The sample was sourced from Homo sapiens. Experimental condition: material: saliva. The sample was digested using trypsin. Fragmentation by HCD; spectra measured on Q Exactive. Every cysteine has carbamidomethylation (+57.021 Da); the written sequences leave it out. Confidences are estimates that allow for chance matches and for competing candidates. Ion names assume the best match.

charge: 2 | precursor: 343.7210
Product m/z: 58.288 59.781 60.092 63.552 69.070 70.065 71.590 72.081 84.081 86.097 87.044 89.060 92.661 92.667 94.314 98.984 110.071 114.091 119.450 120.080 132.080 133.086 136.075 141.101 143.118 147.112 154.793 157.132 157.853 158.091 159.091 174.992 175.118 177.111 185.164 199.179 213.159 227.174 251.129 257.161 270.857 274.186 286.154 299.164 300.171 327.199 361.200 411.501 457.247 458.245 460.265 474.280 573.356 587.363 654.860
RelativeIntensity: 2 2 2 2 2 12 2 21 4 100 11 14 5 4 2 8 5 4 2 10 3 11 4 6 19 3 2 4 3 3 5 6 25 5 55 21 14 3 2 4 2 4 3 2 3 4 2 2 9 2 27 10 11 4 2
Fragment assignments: 175.12 y(1) | 474.28 y(5) | 573.36 y(6) | 213.16 b(2) | 327.20 b(4) | 158.09 y(1)-NH3 | 457.25 y(5)-NH3 | 185.16 a(2) | 72.08 imm. V | 84.08 imm. K-NH3 | 86.10 imm. L/I
Hits:
* IVGGGKR	fairly confident
Mods: none; Formula: C29H55N11O8; Monoisotopic mass: 685.4235 Da; Precursor error: +5.7 ppm; Bonds covered: 4 of 6; From protein: Keratin, type II cytoskeletal 4 (KRT4, P19013); Location: 21-27; Organism: Homo sapiens; Measured neutral mass: 685.427 Da; Cleavage: one end was not made by the enzyme; Residues whose order the peaks leave open: G5-K6